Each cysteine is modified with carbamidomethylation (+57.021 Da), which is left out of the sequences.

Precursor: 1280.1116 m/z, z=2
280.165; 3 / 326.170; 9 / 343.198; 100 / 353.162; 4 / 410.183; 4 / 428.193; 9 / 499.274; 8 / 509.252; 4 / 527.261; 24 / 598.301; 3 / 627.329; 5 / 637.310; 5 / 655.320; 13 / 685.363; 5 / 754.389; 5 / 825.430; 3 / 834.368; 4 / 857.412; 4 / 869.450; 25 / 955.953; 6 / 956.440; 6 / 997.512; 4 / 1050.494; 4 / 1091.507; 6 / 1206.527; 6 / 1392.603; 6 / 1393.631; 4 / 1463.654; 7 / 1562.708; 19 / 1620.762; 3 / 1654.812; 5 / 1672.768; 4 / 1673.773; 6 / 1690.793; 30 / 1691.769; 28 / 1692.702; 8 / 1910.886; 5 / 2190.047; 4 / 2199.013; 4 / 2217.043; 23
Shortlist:
1) ISATDTNMKEDWAVGAPSWGVPNL: strong
Matched intensity: 71% | Bond coverage: 9 of 23 | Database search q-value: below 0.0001 | Source protein: Lipoprotein (MXAN_7199, Q1CWB1) | Residues: 626-649 | Observed mass: 2558.209 Da | Stretches of unproven order: I1-M8, K9-E10, G15-A16, P17-S18, W19-V21, P22-L24
Interpreted peaks: {"343.20": "y3 +PNL", "685.36": "y6 +WGV", "869.45": "y8 +PS", "997.51": "y10 +GA", "834.37": "b8", "1091.51": "b10 +KE", "1206.53": "b11 +D", "1392.60": "b12 +W", "1463.65": "b13 +A", "1562.71": "b14 +V", "1690.79": "b16 +GA", "2217.04": "b21", "326.17": "y3-NH3", "754.39": "y7-H2O", "1672.77": "b16-H2O", "1673.77": "b16-NH3", "1050.49": "b20-H2O²⁺", "2199.01": "b21-H2O", "428.19": "PSWG internal", "527.26": "PSWGV internal"}

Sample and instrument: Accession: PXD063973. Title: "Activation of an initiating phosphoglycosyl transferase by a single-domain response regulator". Source species: Myxococcus xanthus DK 1622. For digestion, trypsin was used. MS instrument: Orbitrap Exploris 480 | fragmentation: HCD.